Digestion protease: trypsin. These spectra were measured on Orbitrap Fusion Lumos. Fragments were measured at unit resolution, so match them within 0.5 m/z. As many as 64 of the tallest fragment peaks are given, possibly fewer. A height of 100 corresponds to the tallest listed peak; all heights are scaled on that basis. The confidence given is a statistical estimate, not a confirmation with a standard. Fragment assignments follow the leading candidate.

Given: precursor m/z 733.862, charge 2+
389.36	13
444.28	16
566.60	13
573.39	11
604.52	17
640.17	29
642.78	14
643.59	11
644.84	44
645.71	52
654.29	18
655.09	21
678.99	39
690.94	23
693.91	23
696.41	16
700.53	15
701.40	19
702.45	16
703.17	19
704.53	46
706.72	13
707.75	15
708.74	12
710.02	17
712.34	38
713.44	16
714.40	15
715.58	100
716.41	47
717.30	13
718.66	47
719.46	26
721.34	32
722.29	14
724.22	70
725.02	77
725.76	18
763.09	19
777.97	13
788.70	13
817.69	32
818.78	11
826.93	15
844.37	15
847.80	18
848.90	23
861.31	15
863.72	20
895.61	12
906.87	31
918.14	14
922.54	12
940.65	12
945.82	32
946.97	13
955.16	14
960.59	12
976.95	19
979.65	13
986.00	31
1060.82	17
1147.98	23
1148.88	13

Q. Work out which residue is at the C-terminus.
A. Residue: arginine (R).

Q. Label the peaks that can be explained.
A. 704.53 [y6], 817.69 [y7], 945.82 [y9], 1060.82 [y10], 640.17 [y12 2+], 979.65 [b10], 389.36 [y3 or b4-H2O], 725.02 [parent-H2O 2+], 818.78 [y7 isotope], 946.97 [y9 isotope]

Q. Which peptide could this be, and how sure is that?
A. TSMSDGALDTVITR, 0.99